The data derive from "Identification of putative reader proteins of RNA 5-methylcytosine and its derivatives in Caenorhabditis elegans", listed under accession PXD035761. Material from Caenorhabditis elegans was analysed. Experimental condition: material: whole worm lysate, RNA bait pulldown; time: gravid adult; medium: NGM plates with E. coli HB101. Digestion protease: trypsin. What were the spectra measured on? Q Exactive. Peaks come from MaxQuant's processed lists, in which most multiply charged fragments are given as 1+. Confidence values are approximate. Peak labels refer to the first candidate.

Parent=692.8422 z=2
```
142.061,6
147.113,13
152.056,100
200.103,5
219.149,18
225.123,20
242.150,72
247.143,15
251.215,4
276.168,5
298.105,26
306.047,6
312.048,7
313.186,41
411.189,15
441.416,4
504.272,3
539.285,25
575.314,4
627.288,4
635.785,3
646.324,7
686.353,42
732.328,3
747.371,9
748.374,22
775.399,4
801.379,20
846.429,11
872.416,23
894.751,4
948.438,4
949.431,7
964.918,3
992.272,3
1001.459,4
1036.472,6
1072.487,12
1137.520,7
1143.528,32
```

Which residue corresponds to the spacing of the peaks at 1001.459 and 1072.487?
The gap is 71.028, which matches alanine (A), residue mass 71.037.

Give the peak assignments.
147.113 y1, 298.105 y2, 411.189 y3, 539.285 y4, 686.353 y5, 801.379 y6, 872.416 y7, 1001.459 y8, 1072.487 y9, 1143.528 y10, 242.150 b2, 313.186 b3, 627.288 y11-H2O++, 225.123 b2-NH3, 200.103 internal QA, 276.168 internal FK

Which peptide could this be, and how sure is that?
IQAAEADFKLC[Trioxidation]K
P(correct): 90%

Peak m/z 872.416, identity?
mz=872.416; ion=y7; description=the last 7 residues (ADFKLCK), charge 1+

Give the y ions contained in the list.
y1, y2, y3, y4, y5, y6, y7, y8, y9 and y10.